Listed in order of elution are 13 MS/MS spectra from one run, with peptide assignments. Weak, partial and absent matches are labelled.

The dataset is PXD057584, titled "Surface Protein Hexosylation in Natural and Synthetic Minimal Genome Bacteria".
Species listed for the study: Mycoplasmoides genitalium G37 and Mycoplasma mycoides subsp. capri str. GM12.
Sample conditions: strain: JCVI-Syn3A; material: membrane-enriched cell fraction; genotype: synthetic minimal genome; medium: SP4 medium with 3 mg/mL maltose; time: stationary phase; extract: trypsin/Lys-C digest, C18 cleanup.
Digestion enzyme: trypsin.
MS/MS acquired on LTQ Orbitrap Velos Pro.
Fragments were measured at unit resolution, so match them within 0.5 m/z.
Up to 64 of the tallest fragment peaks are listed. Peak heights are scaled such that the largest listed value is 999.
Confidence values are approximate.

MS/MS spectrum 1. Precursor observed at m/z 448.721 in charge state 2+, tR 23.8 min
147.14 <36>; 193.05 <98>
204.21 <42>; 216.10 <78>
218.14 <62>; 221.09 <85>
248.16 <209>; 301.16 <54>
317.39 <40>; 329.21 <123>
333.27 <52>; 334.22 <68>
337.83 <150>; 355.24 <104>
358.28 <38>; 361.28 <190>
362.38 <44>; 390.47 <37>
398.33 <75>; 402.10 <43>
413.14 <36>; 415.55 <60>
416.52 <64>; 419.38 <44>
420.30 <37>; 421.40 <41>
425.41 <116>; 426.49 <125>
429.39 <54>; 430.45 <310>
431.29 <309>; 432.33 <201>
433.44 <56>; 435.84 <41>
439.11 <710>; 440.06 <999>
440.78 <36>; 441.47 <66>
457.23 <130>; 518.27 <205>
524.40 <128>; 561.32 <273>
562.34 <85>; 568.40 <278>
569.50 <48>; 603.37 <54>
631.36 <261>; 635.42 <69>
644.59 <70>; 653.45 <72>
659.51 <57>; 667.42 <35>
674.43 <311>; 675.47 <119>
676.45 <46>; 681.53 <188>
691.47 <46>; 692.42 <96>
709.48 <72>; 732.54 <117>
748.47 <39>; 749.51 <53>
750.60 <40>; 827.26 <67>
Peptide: ENEYITK (very strong)
Matched peaks: 147.14 = y1 | 248.16 = y2 | 361.28 = y3 | 524.40 = y4 | 653.45 = y5 | 635.42 = y5-H2O | 749.51 = y6-H2O | 355.24 = b3-H2O | 518.27 = b4-H2O | 631.36 = b5-H2O | 216.10 = a2 | 440.06 = parent-H2O 2+ | 362.38 = y3 M+1

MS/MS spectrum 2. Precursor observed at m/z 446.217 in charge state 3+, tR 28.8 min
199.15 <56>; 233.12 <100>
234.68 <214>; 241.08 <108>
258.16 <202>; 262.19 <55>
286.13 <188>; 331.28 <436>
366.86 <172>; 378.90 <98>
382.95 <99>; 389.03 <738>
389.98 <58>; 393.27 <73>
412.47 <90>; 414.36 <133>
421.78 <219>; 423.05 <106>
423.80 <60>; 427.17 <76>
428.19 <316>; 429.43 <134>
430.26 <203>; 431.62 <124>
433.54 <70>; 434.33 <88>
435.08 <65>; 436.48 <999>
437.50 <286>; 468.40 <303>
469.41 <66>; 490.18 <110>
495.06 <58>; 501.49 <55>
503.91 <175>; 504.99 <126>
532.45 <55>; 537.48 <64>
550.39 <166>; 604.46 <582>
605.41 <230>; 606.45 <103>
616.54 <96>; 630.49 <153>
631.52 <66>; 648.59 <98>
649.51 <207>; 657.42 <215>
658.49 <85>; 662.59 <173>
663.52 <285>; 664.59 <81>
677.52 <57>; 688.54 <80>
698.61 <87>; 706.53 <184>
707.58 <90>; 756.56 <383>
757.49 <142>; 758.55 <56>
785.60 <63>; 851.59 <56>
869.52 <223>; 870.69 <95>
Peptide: D[Carbamidomethyl]RFETYHGVR (very weak); alternatively [Carbamidomethyl]-DRFETYHGVR (very weak); alternatively DRFE[Carbamidomethyl]TYHGVR (very weak)
Matched peaks (first sequence): 331.28 = y3 | 468.40 = y4 | 366.86 = y6 2+ | 431.62 = y7 2+ | 389.03 = y9 3+ | 706.53 = b5 | 869.52 = b6 | 503.91 = b7 2+ | 532.45 = b8 2+ | 469.41 = y4 M+1 | 707.58 = b5 M+1 | 870.69 = b6 M+1

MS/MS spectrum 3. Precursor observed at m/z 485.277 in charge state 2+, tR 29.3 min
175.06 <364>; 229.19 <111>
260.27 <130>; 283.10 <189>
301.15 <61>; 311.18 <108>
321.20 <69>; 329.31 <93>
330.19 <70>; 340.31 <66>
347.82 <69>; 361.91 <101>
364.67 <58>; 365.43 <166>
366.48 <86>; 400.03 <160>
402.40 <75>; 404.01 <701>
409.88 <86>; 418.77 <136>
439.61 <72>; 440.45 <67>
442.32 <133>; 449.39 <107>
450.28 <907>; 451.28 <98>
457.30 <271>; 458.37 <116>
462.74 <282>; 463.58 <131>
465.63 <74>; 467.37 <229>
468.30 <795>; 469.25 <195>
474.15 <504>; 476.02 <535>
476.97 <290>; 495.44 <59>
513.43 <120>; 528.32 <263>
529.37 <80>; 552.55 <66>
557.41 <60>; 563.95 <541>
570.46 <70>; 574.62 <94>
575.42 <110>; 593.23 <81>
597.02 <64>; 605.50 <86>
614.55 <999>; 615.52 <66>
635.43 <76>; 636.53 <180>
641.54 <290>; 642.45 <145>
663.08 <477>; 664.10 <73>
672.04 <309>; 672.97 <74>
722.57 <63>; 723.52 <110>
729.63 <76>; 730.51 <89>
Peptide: GTGIIAGGPAR (very strong)
Matched peaks: 175.06 = y1 | 457.30 = y5 | 528.32 = y6 | 641.54 = y7 | 321.20 = y7 2+ | 329.31 = b4 | 442.32 = b5 | 513.43 = b6 | 570.46 = b7 | 311.18 = b4-H2O | 495.44 = b6-H2O | 301.15 = a4 | 229.19 = y2-NH3 or y5 2+ | 476.02 = parent-H2O 2+ | 529.37 = y6 M+1 | 642.45 = y7 M+1

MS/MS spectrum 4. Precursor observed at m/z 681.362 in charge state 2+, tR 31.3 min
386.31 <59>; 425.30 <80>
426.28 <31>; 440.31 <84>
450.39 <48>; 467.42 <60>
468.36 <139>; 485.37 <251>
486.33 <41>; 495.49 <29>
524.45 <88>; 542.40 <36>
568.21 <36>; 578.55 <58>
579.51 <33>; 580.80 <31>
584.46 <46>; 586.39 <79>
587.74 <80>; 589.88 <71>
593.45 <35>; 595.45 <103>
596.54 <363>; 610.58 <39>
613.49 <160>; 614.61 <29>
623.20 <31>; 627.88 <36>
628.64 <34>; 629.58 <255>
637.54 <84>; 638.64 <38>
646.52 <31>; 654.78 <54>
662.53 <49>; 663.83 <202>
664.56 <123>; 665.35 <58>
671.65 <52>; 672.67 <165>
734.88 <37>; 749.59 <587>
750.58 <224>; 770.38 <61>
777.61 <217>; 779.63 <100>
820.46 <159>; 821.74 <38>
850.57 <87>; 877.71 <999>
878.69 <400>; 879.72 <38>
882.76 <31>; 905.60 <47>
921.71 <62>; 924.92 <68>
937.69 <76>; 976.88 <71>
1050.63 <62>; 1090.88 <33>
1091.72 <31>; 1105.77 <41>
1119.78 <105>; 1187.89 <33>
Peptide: VATNVGAPQVSYR (very strong)
Matched peaks: 425.30 = y3 | 524.45 = y4 | 749.59 = y6 | 820.46 = y7 | 877.71 = y8 | 596.54 = y11 2+ | 386.31 = b4 | 485.37 = b5 | 542.40 = b6 | 613.49 = b7 | 937.69 = b10 | 1187.89 = b12 | 587.74 = y11-H2O 2+ | 467.42 = b5-H2O | 468.36 = b5-NH3 | 595.45 = b7-H2O | 672.67 = parent-H2O 2+ | 426.28 = y3 M+1 | 486.33 = b5 M+1 | 614.61 = b7 M+1 | 750.58 = y6 M+1 | 878.69 = y8 M+1

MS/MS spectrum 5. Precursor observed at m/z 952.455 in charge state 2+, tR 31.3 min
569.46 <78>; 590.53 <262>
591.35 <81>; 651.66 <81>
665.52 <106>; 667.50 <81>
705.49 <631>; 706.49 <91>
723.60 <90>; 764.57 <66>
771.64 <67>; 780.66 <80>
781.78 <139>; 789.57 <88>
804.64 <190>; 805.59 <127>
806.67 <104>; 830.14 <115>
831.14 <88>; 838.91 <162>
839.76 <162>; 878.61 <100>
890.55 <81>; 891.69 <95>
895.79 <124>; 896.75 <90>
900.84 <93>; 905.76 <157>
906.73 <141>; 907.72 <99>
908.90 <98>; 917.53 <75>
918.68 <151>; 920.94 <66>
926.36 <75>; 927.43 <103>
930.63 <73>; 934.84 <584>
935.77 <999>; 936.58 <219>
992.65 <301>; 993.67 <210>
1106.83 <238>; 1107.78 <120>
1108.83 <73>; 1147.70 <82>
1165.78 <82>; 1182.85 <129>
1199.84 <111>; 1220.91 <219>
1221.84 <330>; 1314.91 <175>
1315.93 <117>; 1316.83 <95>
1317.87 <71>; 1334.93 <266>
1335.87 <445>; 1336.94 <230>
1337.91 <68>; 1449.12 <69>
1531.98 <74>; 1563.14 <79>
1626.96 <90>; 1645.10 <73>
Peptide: LNNNLNNN[Deamidated]STVDSEINK (weak); alternatively LNNNLNN[Deamidated]NSTVDSEINK (very weak); alternatively LNNNLN[Deamidated]NNSTVDSEINK (very weak)
Matched peaks (first sequence): 590.53 = y5 | 705.49 = y6 | 804.64 = y7 | 905.76 = y8 | 992.65 = y9 | 1221.84 = y11 | 1335.87 = y12 | 1449.12 = y13 | 1563.14 = y14 | 569.46 = b5 | 1199.84 = b11 | 1314.91 = b12 | 665.52 = b6-H2O | 780.66 = b7-NH3 | 1182.85 = b11-NH3 | 1626.96 = b15-NH3 | 591.35 = y5 M+1 | 706.49 = y6 M+1 | 805.59 = y7 M+1 | 993.67 = y9 M+1 | 1315.93 = b12 M+1 | 1336.94 = y12 M+1

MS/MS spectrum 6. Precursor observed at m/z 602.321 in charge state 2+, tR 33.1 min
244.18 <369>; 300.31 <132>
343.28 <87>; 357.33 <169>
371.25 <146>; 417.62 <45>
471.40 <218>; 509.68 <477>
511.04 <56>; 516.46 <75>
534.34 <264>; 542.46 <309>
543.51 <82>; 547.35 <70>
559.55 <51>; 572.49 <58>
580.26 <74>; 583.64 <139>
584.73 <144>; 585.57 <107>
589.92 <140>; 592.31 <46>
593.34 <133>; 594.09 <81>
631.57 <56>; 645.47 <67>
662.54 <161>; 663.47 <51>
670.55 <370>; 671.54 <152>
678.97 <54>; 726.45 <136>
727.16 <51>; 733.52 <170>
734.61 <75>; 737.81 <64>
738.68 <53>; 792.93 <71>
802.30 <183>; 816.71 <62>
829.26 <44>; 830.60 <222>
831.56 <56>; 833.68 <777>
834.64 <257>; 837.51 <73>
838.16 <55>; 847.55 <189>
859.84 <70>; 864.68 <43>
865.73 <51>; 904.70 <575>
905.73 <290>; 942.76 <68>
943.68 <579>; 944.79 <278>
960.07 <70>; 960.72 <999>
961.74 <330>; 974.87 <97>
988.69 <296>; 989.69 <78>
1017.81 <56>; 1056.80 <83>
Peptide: GELAYQANLPK (very strong)
Matched peaks: 244.18 = y2 | 357.33 = y3 | 471.40 = y4 | 542.46 = y5 | 670.55 = y6 | 833.68 = y7 | 904.70 = y8 | 1017.81 = y9 | 509.68 = y9 2+ | 300.31 = b3 | 371.25 = b4 | 534.34 = b5 | 662.54 = b6 | 733.52 = b7 | 847.55 = b8 | 960.72 = b9 | 816.71 = y7-NH3 | 516.46 = b5-H2O | 645.47 = b6-NH3 | 830.60 = b8-NH3 | 942.76 = b9-H2O | 943.68 = b9-NH3 | 343.28 = a4 | 593.34 = parent-H2O 2+ | 543.51 = y5 M+1 | 663.47 = b6 M+1 | 671.54 = y6 M+1 | 734.61 = b7 M+1 | 831.56 = b8-NH3 M+1 | 834.64 = y7 M+1 | 905.73 = y8 M+1 | 944.79 = b9-NH3 M+1 | 961.74 = b9 M+1

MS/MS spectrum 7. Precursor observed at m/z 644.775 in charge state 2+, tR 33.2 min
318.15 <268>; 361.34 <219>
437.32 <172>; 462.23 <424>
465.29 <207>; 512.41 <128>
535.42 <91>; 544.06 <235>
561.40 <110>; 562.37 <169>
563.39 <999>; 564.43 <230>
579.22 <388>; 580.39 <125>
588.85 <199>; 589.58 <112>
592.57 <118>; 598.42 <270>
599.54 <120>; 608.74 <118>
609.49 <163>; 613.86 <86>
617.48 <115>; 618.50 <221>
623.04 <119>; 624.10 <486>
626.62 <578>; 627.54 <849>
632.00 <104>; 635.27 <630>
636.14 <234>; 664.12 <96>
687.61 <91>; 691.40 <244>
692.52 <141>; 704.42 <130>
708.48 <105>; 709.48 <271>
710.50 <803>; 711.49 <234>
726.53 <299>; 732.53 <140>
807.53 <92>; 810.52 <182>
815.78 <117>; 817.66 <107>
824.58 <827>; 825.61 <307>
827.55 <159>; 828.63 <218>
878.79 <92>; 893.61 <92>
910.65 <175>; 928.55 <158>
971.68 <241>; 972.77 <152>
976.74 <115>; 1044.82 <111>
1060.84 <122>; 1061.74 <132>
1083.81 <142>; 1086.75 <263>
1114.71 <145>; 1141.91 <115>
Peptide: SDDFNFTTGER (very strong)
Matched peaks: 361.34 = y3 | 462.23 = y4 | 563.39 = y5 | 710.50 = y6 | 824.58 = y7 | 971.68 = y8 | 1086.75 = y9 | 544.06 = y9 2+ | 318.15 = b3 | 465.29 = b4 | 579.22 = b5 | 726.53 = b6 | 827.55 = b7 | 928.55 = b8 | 1114.71 = b10 | 807.53 = y7-NH3 | 561.40 = b5-H2O | 562.37 = b5-NH3 | 708.48 = b6-H2O | 709.48 = b6-NH3 | 810.52 = b7-NH3 | 437.32 = a4 | 564.43 = y5 M+1 | 580.39 = b5 M+1 | 711.49 = y6 M+1 | 825.61 = y7 M+1 | 972.77 = y8 M+1

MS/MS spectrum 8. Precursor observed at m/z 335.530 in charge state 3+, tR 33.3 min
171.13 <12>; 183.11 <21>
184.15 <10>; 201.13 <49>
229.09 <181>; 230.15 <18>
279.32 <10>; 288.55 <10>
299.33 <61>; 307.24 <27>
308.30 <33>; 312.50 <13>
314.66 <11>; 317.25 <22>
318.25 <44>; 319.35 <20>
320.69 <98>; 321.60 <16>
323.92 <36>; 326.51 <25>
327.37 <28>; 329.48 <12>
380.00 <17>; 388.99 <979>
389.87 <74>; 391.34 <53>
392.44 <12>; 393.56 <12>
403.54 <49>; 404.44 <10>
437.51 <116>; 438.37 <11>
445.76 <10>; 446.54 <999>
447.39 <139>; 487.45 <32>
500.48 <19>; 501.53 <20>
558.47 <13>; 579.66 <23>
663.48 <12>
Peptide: IDLSK[Carbamidomethyl]PFK (moderate)
Matched peaks: 391.34 = y3 | 388.99 = y6 2+ | 446.54 = y7 2+ | 229.09 = b2 | 437.51 = y7-H2O 2+ | 201.13 = a2 | 392.44 = y3 M+1

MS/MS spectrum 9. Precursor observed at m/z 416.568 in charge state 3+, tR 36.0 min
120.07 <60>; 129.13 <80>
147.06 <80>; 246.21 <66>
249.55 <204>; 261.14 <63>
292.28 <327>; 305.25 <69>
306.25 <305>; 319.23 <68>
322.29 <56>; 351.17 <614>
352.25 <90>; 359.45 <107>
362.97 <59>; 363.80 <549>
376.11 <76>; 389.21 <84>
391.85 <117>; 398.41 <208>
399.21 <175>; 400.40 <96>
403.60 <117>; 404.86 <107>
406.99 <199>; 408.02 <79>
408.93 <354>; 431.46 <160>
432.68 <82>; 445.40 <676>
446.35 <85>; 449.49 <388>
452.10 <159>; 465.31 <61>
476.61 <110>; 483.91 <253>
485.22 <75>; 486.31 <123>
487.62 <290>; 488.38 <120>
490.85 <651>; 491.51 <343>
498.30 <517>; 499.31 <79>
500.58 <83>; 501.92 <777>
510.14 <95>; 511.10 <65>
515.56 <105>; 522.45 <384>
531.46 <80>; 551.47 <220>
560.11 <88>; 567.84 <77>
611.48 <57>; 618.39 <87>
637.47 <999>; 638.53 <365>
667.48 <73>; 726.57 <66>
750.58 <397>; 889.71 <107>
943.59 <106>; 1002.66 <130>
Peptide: [Carbamidomethyl]-RHFLDYLVK (weak); alternatively RH[Carbamidomethyl]FLDYLVK (very weak)
Matched peaks (first sequence): 246.21 = y2 | 359.45 = y3 | 522.45 = y4 | 637.47 = y5 | 319.23 = y5 2+ | 750.58 = y6 | 376.11 = y6 2+ | 449.49 = y7 2+ | 351.17 = b2 | 498.30 = b3 | 611.48 = b4 | 306.25 = b4 2+ | 726.57 = b5 | 363.80 = b5 2+ | 445.40 = b6 2+ | 1002.66 = b7 | 501.92 = b7 2+ | 551.47 = b8 2+ | 129.13 = y1-H2O | 120.07 = imm F | 352.25 = b2 M+1 | 499.31 = b3 M+1 | 638.53 = y5 M+1

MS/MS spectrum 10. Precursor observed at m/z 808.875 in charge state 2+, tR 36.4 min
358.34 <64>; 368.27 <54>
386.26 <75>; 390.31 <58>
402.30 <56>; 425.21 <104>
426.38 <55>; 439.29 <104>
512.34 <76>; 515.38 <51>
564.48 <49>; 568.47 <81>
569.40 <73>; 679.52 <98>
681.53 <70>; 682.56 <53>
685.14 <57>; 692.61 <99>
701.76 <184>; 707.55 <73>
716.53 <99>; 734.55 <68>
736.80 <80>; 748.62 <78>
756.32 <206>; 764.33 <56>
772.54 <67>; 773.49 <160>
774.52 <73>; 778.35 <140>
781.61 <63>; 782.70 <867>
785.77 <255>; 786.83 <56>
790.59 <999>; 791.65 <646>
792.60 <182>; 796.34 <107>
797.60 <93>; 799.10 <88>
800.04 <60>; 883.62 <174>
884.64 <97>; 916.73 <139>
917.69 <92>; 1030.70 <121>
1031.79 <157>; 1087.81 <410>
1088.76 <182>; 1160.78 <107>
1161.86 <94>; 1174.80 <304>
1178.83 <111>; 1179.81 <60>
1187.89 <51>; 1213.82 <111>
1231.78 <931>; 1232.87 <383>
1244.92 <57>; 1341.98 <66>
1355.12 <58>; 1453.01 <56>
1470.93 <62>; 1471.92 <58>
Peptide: SGAGLGSGFSDLEYEK (very strong)
Matched peaks: 439.29 = y3 | 568.47 = y4 | 681.53 = y5 | 796.34 = y6 | 883.62 = y7 | 1030.70 = y8 | 1087.81 = y9 | 1174.80 = y10 | 1231.78 = y11 | 701.76 = y13 2+ | 386.26 = b5 | 734.55 = b9 | 1178.83 = b13 | 1341.98 = b14 | 1470.93 = b15 | 1213.82 = y11-H2O | 692.61 = y13-H2O 2+ | 368.27 = b5-H2O | 512.34 = b7-H2O | 716.53 = b9-H2O | 1031.79 = b12-H2O | 1160.78 = b13-H2O | 1453.01 = b15-H2O | 358.34 = a5 | 884.64 = y7 M+1 | 1088.76 = y9 M+1 | 1161.86 = b13-H2O M+1 | 1179.81 = b13 M+1 | 1232.87 = y11 M+1 | 1471.92 = b15 M+1

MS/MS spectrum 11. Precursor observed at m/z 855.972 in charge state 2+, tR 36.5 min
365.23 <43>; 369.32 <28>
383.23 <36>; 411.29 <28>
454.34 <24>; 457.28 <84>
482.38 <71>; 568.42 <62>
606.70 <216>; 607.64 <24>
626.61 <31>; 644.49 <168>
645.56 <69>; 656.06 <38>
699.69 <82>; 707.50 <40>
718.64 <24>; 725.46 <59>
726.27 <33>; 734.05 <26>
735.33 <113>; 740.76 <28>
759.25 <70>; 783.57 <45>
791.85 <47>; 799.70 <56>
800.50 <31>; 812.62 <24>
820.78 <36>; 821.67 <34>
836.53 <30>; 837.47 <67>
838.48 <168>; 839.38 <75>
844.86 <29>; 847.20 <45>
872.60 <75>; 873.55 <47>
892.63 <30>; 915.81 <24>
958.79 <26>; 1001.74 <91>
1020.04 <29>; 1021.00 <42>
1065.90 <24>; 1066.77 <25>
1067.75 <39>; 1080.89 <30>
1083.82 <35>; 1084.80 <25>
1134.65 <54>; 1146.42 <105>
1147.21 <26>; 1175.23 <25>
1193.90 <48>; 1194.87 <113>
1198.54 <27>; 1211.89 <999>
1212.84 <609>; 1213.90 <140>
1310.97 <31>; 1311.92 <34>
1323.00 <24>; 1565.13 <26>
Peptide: ELASVPIELDQVNRK (very strong)
Matched peaks: 644.49 = y5 | 872.60 = y7 | 1001.74 = y8 | 1211.89 = y10 | 606.70 = y10 2+ | 1310.97 = y11 | 656.06 = y11 2+ | 699.69 = y12 2+ | 735.33 = y13 2+ | 1067.75 = b10 | 626.61 = y5-H2O | 1193.90 = y10-H2O | 1194.87 = y10-NH3 | 383.23 = b4-H2O | 482.38 = b5-H2O | 847.20 = parent-H2O 2+ | 645.56 = y5 M+1 | 873.55 = y7 M+1 | 1212.84 = y10 M+1

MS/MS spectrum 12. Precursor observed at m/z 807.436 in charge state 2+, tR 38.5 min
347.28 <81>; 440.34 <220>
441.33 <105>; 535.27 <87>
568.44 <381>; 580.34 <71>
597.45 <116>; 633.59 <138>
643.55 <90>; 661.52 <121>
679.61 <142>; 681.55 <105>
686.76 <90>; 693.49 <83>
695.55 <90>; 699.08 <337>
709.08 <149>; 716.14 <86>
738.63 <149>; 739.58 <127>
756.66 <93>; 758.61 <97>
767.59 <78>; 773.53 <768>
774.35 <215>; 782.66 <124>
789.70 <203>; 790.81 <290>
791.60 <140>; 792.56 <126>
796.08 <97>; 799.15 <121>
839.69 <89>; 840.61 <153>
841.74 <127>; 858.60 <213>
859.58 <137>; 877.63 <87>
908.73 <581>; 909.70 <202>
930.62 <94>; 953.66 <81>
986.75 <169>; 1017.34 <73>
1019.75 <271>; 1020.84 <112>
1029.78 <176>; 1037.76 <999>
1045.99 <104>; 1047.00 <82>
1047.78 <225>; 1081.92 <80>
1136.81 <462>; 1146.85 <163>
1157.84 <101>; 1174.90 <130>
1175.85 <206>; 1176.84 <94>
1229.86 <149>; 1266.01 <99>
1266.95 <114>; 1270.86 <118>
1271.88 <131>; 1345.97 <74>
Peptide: unassigned

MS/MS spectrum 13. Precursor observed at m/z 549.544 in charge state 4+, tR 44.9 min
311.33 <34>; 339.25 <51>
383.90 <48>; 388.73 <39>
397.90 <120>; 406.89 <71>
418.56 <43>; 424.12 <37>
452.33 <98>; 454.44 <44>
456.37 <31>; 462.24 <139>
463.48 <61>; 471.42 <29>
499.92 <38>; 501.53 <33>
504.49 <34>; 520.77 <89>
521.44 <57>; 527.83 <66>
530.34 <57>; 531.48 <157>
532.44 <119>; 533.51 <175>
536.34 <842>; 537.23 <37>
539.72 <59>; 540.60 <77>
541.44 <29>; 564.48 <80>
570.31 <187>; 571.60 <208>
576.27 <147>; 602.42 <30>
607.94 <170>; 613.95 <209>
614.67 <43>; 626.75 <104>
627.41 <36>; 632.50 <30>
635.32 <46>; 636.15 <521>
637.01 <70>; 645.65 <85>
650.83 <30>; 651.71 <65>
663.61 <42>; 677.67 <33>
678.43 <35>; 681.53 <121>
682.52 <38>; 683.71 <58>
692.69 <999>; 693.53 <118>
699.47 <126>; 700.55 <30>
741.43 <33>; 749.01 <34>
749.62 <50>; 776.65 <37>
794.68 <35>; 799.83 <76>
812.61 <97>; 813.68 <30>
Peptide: ENILQTLLETVDDEKH[Carbamidomethyl]LK (moderate); alternatively ENILQTLLETVDDE[Carbamidomethyl]KHLK (very weak); alternatively ENILQTLLETVD[Carbamidomethyl]DEKHLK (very weak); alternatively ENILQTLLETVDD[Carbamidomethyl]EKHLK (very weak)
Matched peaks (first sequence): 520.77 = y8 2+ | 571.60 = y9 2+ | 636.15 = y10 2+ | 692.69 = y11 2+ | 533.51 = y13 3+ | 576.27 = y14 3+ | 613.95 = y15 3+ | 699.47 = b6 | 812.61 = b7 | 452.33 = b4-H2O | 700.55 = b6 M+1 | 813.68 = b7 M+1